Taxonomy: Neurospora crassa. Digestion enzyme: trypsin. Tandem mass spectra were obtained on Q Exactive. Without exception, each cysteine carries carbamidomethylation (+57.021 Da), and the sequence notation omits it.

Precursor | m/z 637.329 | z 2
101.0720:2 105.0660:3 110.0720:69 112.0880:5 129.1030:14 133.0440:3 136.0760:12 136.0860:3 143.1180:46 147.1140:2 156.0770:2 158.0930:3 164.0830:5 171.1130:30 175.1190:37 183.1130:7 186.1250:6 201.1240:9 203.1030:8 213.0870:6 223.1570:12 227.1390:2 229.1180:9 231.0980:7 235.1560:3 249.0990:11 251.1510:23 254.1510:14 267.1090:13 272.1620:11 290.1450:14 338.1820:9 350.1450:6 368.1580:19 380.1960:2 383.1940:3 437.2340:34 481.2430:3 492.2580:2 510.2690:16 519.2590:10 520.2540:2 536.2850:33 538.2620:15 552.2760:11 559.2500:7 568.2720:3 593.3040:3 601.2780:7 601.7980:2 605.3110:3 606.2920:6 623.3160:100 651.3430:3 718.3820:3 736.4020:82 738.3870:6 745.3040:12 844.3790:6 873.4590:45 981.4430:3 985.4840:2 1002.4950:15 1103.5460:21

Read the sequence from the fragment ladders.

The neutral mass of the precursor (m/z 637.329, 2+) is 1272.643 Da.

y series, C-terminal end first, starting from the mass of water plus a proton (19.018):
y1 175.1190: +156.1012 = R
y2 338.1820: +163.0630 = Y
y4 536.2850: +198.1030 = a gap that may be P + T (this step gives no order)
y5 623.3160: +87.0310 = S
y6 736.4020: +113.0860 = L/I
y7 873.4590: +137.0570 = H
y8 1002.4950: +129.0360 = E
y9 1103.5460: +101.0510 = T
Whole peptide (MH+) minus the last y ion: 170.10 = a gap that may be A + V, or G + L/I (this step gives no order)

b series, N-terminal end first, starting from the mass of a proton (1.007):
b2 171.1130: +170.1057 = a gap that may be A + V, or G + L/I (this step gives no order)
b3 272.1620: +101.0490 = T
b5 538.2620: +266.1000 = a gap that may be E + H (this step gives no order)
b6 651.3430: +113.0810 = L/I
b7 738.3870: +87.0440 = S

Result: <170.1057>TEHLS<198.1030>YR, incomplete where a mass is shown. Any L could be I.

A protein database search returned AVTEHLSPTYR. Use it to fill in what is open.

The gap of 170.1057 is AV, calculated 170.106.
The gap of 198.1030 is PT, calculated 198.100.
The whole peptide comes to 1272.646 Da, against 1272.643 measured.

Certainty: 99%
Peak assignments:
- Imm-H, 110.0720
- Imm-R-17, 112.0880
- Imm-Y, 136.0760
- a2, 143.1180
- y1-17, 158.0930
- b2, 171.1130
- y1, 175.1190
- int VT-18, 183.1130
- int VT, 201.1240
- int TE-28, 203.1030
- int TE-18, 213.0870
- int HL-28, 223.1570
- int TE, 231.0980
- int EH-18, 249.0990
- int HL, 251.1510
- b3-18, 254.1510
- int EH, 267.1090
- b3, 272.1620
- y2, 338.1820
- int TEH-18, 350.1450
- int TEH, 368.1580
- int EHL, 380.1960
- b4-18, 383.1940
- y7^2+, 437.2340
- int TEHL, 481.2430
- a5, 510.2690
- y4-17, 519.2590
- b5-18, 520.2540
- y4, 536.2850
- b5, 538.2620
- y9^2+, 552.2760
- y10-17^2+, 593.3040
- y5-18, 605.3110
- y5-17, 606.2920
- y5, 623.3160
- b6, 651.3430
- y6-18, 718.3820
- y6, 736.4020
- b7, 738.3870
- y7, 873.4590
- y8-17, 985.4840
- y8, 1002.4950
- y9, 1103.5460